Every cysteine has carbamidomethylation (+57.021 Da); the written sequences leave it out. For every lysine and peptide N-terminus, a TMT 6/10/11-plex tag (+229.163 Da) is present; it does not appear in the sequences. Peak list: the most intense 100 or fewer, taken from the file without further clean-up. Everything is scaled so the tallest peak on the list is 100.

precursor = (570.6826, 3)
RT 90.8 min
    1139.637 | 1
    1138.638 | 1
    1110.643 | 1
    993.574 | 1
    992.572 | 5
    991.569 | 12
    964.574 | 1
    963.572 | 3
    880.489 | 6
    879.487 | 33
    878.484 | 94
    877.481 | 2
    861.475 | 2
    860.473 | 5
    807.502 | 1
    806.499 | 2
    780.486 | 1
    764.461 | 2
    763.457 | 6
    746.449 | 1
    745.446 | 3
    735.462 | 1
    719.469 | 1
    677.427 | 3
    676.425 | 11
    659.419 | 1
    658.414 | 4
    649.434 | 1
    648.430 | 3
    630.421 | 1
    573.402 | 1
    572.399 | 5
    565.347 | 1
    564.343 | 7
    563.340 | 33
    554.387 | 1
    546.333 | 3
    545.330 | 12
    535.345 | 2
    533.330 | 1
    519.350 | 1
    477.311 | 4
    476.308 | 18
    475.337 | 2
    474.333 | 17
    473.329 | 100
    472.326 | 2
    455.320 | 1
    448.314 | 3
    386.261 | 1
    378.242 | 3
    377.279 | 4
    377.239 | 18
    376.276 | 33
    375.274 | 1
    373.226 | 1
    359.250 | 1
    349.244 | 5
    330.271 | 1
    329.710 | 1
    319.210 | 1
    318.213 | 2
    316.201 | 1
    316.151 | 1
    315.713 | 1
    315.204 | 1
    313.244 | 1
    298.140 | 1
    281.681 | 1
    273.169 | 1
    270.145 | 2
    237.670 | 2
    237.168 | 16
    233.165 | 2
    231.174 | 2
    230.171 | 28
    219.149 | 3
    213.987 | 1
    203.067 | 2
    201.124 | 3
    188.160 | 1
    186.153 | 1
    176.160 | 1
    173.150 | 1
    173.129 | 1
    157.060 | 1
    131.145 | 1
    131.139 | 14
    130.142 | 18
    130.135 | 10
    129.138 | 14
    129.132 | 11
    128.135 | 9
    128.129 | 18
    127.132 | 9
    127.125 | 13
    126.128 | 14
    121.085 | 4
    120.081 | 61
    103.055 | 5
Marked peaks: 376.276 -> y1 +K, 473.329 -> y2 +P, 237.168 -> y2++, 572.399 -> y3 +V, 719.469 -> y4 +F, 377.239 -> b1 +F, 476.308 -> b2 +V, 563.340 -> b3 +S, 676.425 -> b4 +I, 763.457 -> b5 +S, 878.484 -> b6 +D, 991.569 -> b7 +L, 1138.638 -> b8 +F, 359.250 -> y1-NH3, 455.320 -> y2-H2O, 554.387 -> y3-H2O, 545.330 -> b3-H2O, 658.414 -> b4-H2O, 745.446 -> b5-H2O, 860.473 -> b6-H2O, 349.244 -> a1, 448.314 -> a2, 535.345 -> a3, 648.430 -> a4, 735.462 -> a5, 963.572 -> a7, 1110.643 -> a8, 173.129 -> internal-SI-CO, 201.124 -> internal-SI, 203.067 -> internal-SD, 298.140 -> internal-ISD-H2O, 316.151 -> internal-ISD, 120.081 -> Imm-F, 230.171 -> intact tag, 126.128 -> reporter, 127.125 -> reporter, 127.132 -> reporter, 128.129 -> reporter, 128.135 -> reporter, 129.132 -> reporter, 129.138 -> reporter, 130.135 -> reporter, 130.142 -> reporter, 131.139 -> reporter, 131.145 -> reporter, 121.085 -> Imm-F isotope, 231.174 -> intact tag isotope, 237.670 -> y2++ isotope, 377.279 -> y1 isotope, 378.242 -> b1 isotope, 474.333 -> y2 isotope, 475.337 -> y2 2nd isotope, 477.311 -> b2 isotope, 546.333 -> b3-H2O isotope, 564.343 -> b3 isotope, 565.347 -> b3 2nd isotope, 573.402 -> y3 isotope, 649.434 -> a4 isotope, 659.419 -> b4-H2O isotope, 677.427 -> b4 isotope, 746.449 -> b5-H2O isotope, 764.461 -> b5 isotope, 861.475 -> b6-H2O isotope, 879.487 -> b6 isotope, 880.489 -> b6 2nd isotope, 964.574 -> a7 isotope, 992.572 -> b7 isotope, 993.574 -> b7 2nd isotope, 1139.637 -> b8 isotope
Peptide call: FVSISDLFVPK (99%)
Elemental formula: C77[13C]8H134N14[15N]2O20
Monoisotopic mass: 1709.0169 Da
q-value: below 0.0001
Precursor neutral mass: 1709.026 Da

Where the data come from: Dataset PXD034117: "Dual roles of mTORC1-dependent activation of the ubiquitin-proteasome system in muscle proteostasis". Species sampled: Mus musculus. Digestion protease: trypsin. MS/MS acquired on Q Exactive HF.